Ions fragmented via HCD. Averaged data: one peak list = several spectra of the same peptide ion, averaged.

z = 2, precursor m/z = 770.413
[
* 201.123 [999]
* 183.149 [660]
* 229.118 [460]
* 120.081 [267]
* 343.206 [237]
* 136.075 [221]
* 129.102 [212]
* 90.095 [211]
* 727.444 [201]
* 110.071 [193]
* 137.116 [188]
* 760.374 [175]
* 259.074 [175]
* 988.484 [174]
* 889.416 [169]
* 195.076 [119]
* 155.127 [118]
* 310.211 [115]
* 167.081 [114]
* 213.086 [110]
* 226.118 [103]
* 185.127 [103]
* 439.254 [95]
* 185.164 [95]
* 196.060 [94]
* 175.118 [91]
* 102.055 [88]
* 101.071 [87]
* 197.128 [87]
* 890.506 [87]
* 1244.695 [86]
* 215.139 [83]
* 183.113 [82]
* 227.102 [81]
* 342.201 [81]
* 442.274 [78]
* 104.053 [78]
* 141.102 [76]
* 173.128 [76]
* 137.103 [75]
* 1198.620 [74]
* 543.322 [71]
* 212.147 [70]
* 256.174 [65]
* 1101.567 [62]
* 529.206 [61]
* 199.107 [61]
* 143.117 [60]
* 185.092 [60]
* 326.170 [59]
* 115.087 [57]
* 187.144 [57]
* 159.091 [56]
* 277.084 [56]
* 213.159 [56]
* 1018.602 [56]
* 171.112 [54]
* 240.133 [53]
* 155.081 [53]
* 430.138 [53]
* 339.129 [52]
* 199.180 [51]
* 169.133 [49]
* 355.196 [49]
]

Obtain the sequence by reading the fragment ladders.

Since the precursor at m/z 770.413 has charge 2+, its neutral mass is 1538.811 Da.

y ladder as read from the C-terminus, with water plus a proton (19.018) as the base:
y1 155.127: +136.109 = K(+8.01)
y2 256.174: +101.047 = T
y3 343.206: +87.032 = S
y4 442.274: +99.068 = V
y5 543.322: +101.048 = T
y7 760.374: +217.052 = a gap, perhaps C + N
y8 889.416: +129.042 = E
y9 988.484: +99.068 = V
y10 1101.567: +113.083 = L/I
y11 1198.620: +97.053 = P
How far from the last y ion to MH+? 341.20 = a gap that this step does not resolve

We read the b series from the N-terminus, starting from a proton (1.007):
b2 229.118: +228.111 = a gap, perhaps D + L/I, or E + V, or M + P
b3 342.201: +113.083 = L/I
b4 439.254: +97.053 = P

From these steps alone: {228.111}LPLVE{217.052}TVSTK[+8.0142]. L stands for leucine or isoleucine, which have the same mass.

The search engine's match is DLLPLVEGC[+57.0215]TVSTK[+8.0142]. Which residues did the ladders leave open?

228.111 = DL (calculated 228.111)
217.052 = GC[+57.0215] (calculated 217.052)
Peptide mass: 1538.811 Da (calculated).

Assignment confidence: 99%
Fragment annotation:
y1	155.127
y2	256.174
y3	343.206
y4	442.274
y5	543.322
y7	760.374
y8	889.416
y9	988.484
y10	1101.567
y11	1198.620
b2	229.118
b3	342.201
b4	439.254
y1-H2O	137.116
a2	201.123
internal PLV	310.211
imm E	102.055